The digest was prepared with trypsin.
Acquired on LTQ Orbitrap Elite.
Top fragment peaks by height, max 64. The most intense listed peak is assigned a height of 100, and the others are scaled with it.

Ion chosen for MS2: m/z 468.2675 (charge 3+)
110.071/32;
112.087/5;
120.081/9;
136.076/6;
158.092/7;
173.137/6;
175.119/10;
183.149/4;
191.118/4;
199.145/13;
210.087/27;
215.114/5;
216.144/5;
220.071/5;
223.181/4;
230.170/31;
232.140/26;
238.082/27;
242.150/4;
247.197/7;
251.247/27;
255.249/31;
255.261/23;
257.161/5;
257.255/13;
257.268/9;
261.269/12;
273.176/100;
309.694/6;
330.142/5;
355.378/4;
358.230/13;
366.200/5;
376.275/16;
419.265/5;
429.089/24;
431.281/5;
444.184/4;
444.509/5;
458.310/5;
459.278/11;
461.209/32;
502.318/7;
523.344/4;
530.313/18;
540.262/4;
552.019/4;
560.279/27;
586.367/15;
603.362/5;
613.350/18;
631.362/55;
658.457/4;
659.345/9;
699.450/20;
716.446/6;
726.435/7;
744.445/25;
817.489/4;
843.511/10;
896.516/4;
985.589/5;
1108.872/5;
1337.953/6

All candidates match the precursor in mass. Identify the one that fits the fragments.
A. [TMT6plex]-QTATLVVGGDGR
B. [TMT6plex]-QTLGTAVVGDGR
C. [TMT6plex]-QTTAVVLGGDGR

[TMT6plex]-QTATLVVGGDGR, labeled A. b and y ions matched to peaks: 11 for A, 4 for B and 6 for C.

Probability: 0.99
Assigned peaks:
m/z 112.087: imm R-NH3
m/z 158.092: y1-NH3
m/z 175.119: y1
m/z 215.114: y2-NH3
m/z 230.170: tag ion
m/z 232.140: y2
m/z 330.142: y3-NH3
m/z 358.230: b1
m/z 431.281: a2
m/z 444.184: y5-NH3
m/z 459.278: b2
m/z 461.209: y5
m/z 502.318: a3
m/z 530.313: b3
m/z 560.279: y6
m/z 603.362: a4
m/z 613.350: b4-H2O
m/z 631.362: b4
m/z 659.345: y7
m/z 716.446: a5
m/z 726.435: b5-H2O
m/z 744.445: b5
m/z 843.511: b6